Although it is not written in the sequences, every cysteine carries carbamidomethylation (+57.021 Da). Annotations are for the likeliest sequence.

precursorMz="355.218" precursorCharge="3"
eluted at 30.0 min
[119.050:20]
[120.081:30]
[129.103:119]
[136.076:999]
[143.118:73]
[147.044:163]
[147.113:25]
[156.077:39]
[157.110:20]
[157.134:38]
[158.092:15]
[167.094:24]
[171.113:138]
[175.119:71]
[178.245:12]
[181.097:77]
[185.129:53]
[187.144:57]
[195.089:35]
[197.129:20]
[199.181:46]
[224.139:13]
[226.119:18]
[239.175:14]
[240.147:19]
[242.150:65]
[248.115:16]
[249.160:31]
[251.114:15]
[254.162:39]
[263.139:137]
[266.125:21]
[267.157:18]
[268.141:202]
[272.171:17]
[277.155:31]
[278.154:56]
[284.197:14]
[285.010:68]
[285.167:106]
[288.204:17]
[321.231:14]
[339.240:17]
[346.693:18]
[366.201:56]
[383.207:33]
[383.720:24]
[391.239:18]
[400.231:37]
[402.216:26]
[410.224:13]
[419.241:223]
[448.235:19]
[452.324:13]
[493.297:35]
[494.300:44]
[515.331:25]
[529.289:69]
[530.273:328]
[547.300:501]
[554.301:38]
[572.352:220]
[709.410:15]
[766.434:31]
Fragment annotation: [(175.119, "y1 +R"), (288.204, "y2 +I"), (515.331, "y4 +IN"), (572.352, "y5 +G"), (709.410, "y6 +H"), (766.434, "y7 +G"), (383.720, "y7 2+"), (419.241, "y8 2+ +A"), (157.110, "y1-H2O"), (158.092, "y1-NH3"), (346.693, "y6-NH3 2+"), (199.181, "a2")]
Possible sequences:
1) LLAGHGINIR (good)
Modified residues: none
Calculated mass: 1062.6298 Da
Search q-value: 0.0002

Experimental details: The specimen is from Moorella thermoacetica ATCC 39073. Recorded for this sample: strain: ATCC 39073. Digestion: trypsin. MS/MS on Orbitrap Fusion Lumos, fragmentation by HCD.